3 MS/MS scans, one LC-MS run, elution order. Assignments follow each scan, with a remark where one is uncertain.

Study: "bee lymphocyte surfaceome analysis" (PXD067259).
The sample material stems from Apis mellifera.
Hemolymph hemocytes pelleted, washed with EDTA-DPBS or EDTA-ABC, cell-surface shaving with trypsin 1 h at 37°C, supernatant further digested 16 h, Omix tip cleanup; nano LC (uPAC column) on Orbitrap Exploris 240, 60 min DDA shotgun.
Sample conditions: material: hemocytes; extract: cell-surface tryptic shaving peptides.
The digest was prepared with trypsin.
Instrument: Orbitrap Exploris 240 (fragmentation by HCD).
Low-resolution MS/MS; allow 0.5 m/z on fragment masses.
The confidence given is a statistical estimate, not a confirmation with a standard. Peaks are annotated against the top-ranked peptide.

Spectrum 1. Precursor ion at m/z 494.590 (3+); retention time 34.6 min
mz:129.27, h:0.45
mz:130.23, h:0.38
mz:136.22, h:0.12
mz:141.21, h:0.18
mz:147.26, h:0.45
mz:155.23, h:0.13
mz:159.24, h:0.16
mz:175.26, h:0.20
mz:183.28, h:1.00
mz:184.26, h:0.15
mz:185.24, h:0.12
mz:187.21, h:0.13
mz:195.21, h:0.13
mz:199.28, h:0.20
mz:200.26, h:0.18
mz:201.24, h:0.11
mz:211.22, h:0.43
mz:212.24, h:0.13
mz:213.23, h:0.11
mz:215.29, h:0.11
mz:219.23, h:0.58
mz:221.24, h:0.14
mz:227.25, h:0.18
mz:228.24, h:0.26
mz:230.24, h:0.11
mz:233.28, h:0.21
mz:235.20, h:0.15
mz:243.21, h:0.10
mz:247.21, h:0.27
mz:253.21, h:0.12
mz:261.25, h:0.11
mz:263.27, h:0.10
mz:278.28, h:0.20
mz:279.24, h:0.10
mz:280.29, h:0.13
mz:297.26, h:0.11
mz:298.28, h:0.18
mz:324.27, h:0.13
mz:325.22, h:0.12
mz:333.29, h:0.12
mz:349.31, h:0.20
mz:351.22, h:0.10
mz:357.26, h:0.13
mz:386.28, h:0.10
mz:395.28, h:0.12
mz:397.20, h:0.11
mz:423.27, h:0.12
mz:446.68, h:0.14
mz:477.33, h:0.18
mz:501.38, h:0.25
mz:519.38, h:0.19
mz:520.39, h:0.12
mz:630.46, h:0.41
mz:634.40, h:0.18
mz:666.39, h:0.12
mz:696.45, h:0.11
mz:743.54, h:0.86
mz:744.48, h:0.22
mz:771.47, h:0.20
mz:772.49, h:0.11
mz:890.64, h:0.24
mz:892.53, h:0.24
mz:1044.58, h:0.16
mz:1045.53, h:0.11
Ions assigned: 147.26 (y1+) | 278.28 (y2+) | 349.31 (y3+) | 175.26 (y3++) | 519.38 (y5+) | 634.40 (y6+) | 771.47 (y7+) | 386.28 (y7++) | 1044.58 (y9+) | 228.24 (b2+) | 129.27 (y1-H2O+) | 261.25 (y2-NH3+) | 501.38 (y5-H2O+) | 211.22 (b2-NH3+) | 297.26 (a3+) | 159.24 (imm. W) | 772.49 (y7+ M+1) | 1045.53 (y9+ M+1)
Candidate sequences: {"INPLSWHN(deam)GIAMK": "98%"}
Backbone bonds with an ion: 8 of 12
Protein match: Hemocytin isoform X1 (LOC411597, A0A7M7GRN2)
Neutral mass: 1480.748 Da

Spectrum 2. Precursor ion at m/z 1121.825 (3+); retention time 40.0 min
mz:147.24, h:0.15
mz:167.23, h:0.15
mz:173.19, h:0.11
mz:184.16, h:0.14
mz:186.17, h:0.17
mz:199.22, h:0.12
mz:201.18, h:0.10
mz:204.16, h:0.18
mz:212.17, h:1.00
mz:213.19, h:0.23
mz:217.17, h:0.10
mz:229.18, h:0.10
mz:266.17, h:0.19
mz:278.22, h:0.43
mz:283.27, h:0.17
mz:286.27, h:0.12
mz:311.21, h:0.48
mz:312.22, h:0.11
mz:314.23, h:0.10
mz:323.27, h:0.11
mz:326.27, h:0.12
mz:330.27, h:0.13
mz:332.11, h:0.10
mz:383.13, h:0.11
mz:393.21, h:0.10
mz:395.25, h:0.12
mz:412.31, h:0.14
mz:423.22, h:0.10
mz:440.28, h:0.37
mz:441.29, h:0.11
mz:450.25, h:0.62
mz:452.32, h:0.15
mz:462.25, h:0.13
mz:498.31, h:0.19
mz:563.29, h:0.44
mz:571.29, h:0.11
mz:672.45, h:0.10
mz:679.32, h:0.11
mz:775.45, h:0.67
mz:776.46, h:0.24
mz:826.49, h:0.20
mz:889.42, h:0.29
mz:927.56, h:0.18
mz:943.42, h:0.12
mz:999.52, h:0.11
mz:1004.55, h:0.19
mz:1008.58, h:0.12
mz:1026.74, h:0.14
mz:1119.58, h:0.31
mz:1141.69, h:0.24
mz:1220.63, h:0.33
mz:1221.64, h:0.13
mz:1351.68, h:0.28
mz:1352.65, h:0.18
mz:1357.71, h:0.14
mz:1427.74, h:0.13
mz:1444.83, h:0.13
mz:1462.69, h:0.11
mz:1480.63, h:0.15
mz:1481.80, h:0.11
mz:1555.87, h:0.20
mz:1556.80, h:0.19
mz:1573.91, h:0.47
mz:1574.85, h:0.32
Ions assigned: 147.24 (y1+) | 278.22 (y2+) | 393.21 (y3+) | 450.25 (y4+) | 563.29 (y5+) | 775.45 (y7+) | 889.42 (y8+) | 1004.55 (y9+) | 1119.58 (y10+) | 1220.63 (y11+) | 1351.68 (y12+) | 1480.63 (y13+) | 201.18 (b2+) | 462.25 (b4+) | 826.49 (b7+) | 927.56 (b8+) | 1026.74 (b9+) | 1141.69 (b10+) | 571.29 (b10++) | 1357.71 (b12+) | 679.32 (b12++) | 1444.83 (b13+) | 1573.91 (b14+) | 1462.69 (y13-H2O+) | 330.27 (b3-H2O+) | 672.45 (b6-NH3+) | 1008.58 (b9-H2O+) | 1427.74 (b13-NH3+) | 1555.87 (b14-H2O+) | 173.19 (a2+) | 776.46 (y7+ M+1) | 1221.64 (y11+ M+1) | 1352.65 (y12+ M+1) | 1481.80 (y13+ M+1) | 1574.85 (b14+ M+1)
Candidate sequences: {"ISFNINHTVDSESEPNVEMTN(deam)DNPDIGDMK": "98%"}
Backbone bonds with an ion: 21 of 29
Protein match: Complement component 1 Q subcomponent-binding protein, mitochondrial (413762, A0A7M7R724)
Neutral mass: 3362.453 Da

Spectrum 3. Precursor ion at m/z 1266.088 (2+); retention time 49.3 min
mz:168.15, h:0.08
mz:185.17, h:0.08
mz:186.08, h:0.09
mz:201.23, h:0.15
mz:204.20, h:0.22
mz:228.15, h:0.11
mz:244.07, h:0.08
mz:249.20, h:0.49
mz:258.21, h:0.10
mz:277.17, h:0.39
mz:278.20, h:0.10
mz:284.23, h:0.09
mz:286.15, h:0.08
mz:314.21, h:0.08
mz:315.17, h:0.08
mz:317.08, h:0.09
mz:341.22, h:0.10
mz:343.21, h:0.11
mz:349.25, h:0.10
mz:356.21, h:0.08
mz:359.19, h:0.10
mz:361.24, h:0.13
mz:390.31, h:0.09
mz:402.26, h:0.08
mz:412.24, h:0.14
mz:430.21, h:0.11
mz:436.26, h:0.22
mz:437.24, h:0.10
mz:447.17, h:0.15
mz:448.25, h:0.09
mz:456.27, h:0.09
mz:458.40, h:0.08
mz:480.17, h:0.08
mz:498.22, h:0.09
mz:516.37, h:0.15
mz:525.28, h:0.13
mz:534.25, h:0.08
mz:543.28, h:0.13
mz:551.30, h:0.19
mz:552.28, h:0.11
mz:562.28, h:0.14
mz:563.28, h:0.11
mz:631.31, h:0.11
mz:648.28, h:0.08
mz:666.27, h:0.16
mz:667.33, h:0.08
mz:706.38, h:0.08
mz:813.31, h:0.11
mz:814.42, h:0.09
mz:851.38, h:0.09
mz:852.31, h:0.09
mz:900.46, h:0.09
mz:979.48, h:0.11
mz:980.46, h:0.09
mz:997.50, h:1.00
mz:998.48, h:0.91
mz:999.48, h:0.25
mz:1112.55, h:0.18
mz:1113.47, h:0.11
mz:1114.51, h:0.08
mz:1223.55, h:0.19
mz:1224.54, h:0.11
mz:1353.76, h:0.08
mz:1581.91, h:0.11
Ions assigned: 349.25 (y3+) | 436.26 (y4+) | 551.30 (y5+) | 666.27 (y6+) | 813.31 (y7+) | 900.46 (y8+) | 997.50 (y9+) | 1112.55 (y10+) | 1353.76 (y12+) | 277.17 (b2+) | 390.31 (b3+) | 706.38 (b7+) | 648.28 (y6-H2O+) | 979.48 (y9-H2O+) | 1223.55 (y11-NH3+) | 516.37 (b5-H2O+) | 631.31 (b6-H2O+) | 249.20 (a2+) | 534.25 (b5+ or y5-NH3+) | 667.33 (y6+ M+1) | 1113.47 (y10+ M+1) | 1224.54 (y11-NH3+ M+1)
Candidate sequences: {"LYLSGN(deam)GLMLNIQDPSFDDSSDK as its M+1 isotope": "70%", "LYLSGNGLMLN(deam)IQDPSFDDSSDK as its M+1 isotope": "20%"}
Protein match: Prohibitin-2 (551944, A0A7M7RB08)
Neutral mass: 2530.161 Da (M+1 peak)